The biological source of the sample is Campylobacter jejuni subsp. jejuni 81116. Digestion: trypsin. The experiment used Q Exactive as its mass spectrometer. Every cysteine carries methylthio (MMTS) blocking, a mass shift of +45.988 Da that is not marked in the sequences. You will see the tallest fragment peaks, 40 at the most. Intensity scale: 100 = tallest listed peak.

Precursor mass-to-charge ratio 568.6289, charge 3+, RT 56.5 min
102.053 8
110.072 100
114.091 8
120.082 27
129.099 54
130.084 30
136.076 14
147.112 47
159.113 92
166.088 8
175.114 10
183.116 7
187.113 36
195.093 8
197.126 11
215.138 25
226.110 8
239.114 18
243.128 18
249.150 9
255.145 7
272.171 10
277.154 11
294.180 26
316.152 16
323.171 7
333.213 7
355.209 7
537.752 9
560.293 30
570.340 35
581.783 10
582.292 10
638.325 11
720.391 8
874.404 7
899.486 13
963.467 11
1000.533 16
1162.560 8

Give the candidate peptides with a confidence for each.
SVEILAQNEHLDAHK (firm, 99%)

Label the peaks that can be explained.
m/z 110.07: imm(H)
m/z 130.08: y1-NH3
m/z 147.11: y1
m/z 159.11: a2
m/z 316.15: b3
m/z 355.21: y3
m/z 537.75: y9-NH3 2+
m/z 581.78: y10 2+
m/z 638.33: y11 2+
m/z 963.47: y8
m/z 1162.56: y10

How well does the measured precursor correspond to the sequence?
From the calculated m/z, 568.6286, an error of +0.6 ppm follows.

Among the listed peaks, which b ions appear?
b3.

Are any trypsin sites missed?
Missed cleavages: none.

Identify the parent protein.
Histidinol dehydrogenase (hisD, Q9PM77), residues 403 to 417.